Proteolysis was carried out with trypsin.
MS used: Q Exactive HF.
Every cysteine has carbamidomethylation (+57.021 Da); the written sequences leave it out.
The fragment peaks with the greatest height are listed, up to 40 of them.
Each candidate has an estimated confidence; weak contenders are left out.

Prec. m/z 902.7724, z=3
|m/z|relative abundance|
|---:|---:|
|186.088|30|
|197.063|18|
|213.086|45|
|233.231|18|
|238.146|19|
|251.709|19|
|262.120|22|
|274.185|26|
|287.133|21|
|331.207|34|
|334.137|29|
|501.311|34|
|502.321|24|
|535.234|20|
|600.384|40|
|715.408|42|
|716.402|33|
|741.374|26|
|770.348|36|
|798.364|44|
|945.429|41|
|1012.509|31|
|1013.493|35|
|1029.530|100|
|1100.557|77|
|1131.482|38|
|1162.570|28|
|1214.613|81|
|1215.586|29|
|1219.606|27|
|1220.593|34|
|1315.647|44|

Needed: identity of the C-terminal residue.
R, that is, arginine.

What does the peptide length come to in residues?
Residues: 27.

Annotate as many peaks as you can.
274.19,y2+ +VR
331.21,y3+ +G
501.31,y5+ +VA
600.38,y6+ +V
715.41,y7+ +D
1029.53,y10+ +QGE
1100.56,y11+ +A
1214.61,y12+ +N
1315.65,y13+ +T
213.09,b2+ +DP
798.36,b9+
945.43,b10+ +F
1131.48,b12+ +GE
1012.51,y10-NH3+
186.09,int. NA
287.13,int. TNA
334.14,int. FGE

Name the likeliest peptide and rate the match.
DPATGAN(+0.98)GLFGEFLTNAQGEDVVAGVR, 0.90

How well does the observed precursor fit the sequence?
m/z (calc) = 902.7717; error = +0.8 ppm.